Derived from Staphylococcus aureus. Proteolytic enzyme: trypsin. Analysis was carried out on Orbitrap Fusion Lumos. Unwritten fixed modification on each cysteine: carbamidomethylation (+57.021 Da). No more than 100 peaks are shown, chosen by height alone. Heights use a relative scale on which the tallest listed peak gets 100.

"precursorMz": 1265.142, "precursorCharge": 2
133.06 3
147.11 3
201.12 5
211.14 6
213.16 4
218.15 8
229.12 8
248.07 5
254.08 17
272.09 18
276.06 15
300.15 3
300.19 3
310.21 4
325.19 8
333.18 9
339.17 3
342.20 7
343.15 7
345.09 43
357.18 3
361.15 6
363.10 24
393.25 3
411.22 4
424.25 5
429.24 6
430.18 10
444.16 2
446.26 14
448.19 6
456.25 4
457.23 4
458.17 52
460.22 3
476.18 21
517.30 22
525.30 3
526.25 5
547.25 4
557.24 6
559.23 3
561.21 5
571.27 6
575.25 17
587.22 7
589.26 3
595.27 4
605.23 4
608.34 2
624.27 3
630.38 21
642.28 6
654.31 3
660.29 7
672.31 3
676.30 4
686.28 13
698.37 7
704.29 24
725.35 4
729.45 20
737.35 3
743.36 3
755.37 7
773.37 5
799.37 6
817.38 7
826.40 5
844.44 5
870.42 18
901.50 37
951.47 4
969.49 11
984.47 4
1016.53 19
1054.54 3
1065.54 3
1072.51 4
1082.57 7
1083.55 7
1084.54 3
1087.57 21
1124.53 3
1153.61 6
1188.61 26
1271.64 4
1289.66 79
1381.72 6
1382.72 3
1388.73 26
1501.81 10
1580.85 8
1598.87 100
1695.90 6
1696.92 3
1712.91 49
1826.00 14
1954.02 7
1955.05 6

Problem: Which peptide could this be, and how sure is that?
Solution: DCSIVEINPLVTTADGDVLALDAK
Confidence: 99%
Alternative assignments: none

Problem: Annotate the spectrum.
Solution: 147.11 is y(1); 218.15 is y(2); 333.18 is y(3); 446.26 is y(4); 517.30 is y(5); 630.38 is y(6); 729.45 is y(7); 901.50 is y(9); 1016.53 is y(10); 1087.57 is y(11); 1188.61 is y(12); 1289.66 is y(13); 1388.73 is y(14); 1501.81 is y(15); 1598.87 is y(16); 1712.91 is y(17); 1826.00 is y(18); 276.06 is b(2); 363.10 is b(3); 476.18 is b(4); 575.25 is b(5); 704.29 is b(6); 817.38 is b(7); 201.12 is y(2)-NH3; 429.24 is y(4)-NH3; 1271.64 is y(13)-H2O; 1580.85 is y(16)-H2O; 1695.90 is y(17)-NH3; 345.09 is b(3)-H2O; 458.17 is b(4)-H2O; 557.24 is b(5)-H2O; 686.28 is b(6)-H2O; 799.37 is b(7)-H2O; 1124.53 is b(10)-NH3; 248.07 is a(2); 448.19 is a(4); 547.25 is a(5); 676.30 is a(6); 211.14 is internal PL; 213.16 is internal IV; 229.12 is internal VE; 300.15 is internal ALD; 300.19 is internal SIV; 310.21 is internal PLV; 325.19 is internal INP; 339.17 is internal EIN-H2O; 342.20 is internal IVE; 343.15 is internal CSI-H2O; 357.18 is internal EIN; 361.15 is internal CSI; 424.25 is internal NPLV; 456.25 is internal VEIN; 460.22 is internal CSIV